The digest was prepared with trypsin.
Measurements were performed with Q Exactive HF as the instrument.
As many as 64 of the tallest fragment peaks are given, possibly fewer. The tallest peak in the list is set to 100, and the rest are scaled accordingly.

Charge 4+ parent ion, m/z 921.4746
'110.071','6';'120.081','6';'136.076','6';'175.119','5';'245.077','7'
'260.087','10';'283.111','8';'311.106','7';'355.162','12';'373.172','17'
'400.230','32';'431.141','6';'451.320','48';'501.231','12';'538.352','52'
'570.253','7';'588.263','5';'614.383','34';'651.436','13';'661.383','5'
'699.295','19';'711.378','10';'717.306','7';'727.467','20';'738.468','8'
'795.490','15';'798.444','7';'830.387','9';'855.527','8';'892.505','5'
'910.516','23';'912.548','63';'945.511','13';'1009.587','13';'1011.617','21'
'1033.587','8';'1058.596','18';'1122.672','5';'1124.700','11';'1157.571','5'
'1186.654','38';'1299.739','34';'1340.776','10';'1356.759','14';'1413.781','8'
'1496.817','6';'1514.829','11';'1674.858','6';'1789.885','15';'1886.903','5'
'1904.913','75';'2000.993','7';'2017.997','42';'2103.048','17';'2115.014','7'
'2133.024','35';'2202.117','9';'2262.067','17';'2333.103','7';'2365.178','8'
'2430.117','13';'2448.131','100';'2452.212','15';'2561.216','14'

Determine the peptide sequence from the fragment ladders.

The uncharged mass of the precursor at m/z 921.4746 (4+) is 3681.869 Da.

y ions in order from the C-terminus, measured from water plus a proton (19.018):
y1 451.320: +432.302 = K(+304.21)
y2 538.352: +87.032 = S
y3 651.436: +113.084 = L/I
y4 738.468: +87.032 = S
y5 795.490: +57.022 = G
y6 910.516: +115.026 = D
y7 1009.587: +99.071 = V
y8 1122.672: +113.085 = L/I
MH+ - last y ion: 2560.20 = unidentified residues

From a start of one proton (1.007), the b ions read from the N-terminal end:
b(n) 661.383: +660.376 = unidentified residues
b(n) 798.444: +137.061 = H
b(n) 945.511: +147.067 = F
b(n) 1058.596: +113.085 = L/I
b(n) 1186.654: +128.058 = Q
b(n) 1299.739: +113.085 = L/I
b(n) 1356.759: +57.020 = G
b(n) 1413.781: +57.022 = G
b(n) 1514.829: +101.048 = T
b(n) 1674.858: +160.029 = C(+57.02)
b(n) 1789.885: +115.027 = D
b(n) 1904.913: +115.028 = D
b(n) 2017.997: +113.084 = L/I
b(n) 2133.024: +115.027 = D
b(n) 2262.067: +129.043 = E
b(n) 2333.103: +71.036 = A
b(n) 2448.131: +115.028 = D
b(n) 2561.216: +113.085 = L/I

These singly charged ions give only part of the sequence: [660.376 Da]HFLQLGGTC[Carbamidomethyl]DDLDEADLLVDGSLSK[TMTpro]. Leu and Ile weigh the same, so both are written L.

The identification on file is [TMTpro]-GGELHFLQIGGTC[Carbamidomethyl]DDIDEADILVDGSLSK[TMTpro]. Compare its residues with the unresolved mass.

660.376: [TMTpro]-GGEL, 660.377 by calculation
Peptide mass: 3681.869 Da (calculated).

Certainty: very high
Labelled peaks: 110.071 imm(H); 120.081 imm(F); 245.077 internal DE; 260.087 internal DGS; 373.172 internal DGSL; 431.141 internal DEAD; 451.320 y1; 538.352 y2; 651.436 y3; 661.383 b4; 738.468 y4; 795.490 y5; 798.444 b5; 892.505 y6-H2O; 910.516 y6; 945.511 b6; 1009.587 y7; 1058.596 b7; 1122.672 y8; 1186.654 b8; 1299.739 b9; 1356.759 b10; 1413.781 b11; 1496.817 b12-H2O; 1514.829 b12; 1674.858 b13; 1789.885 b14; 1886.903 b15-H2O; 1904.913 b15; 2017.997 b16; 2115.014 b17-H2O; 2133.024 b17; 2262.067 b18; 2333.103 b19; 2430.117 b20-H2O; 2448.131 b20; 2561.216 b21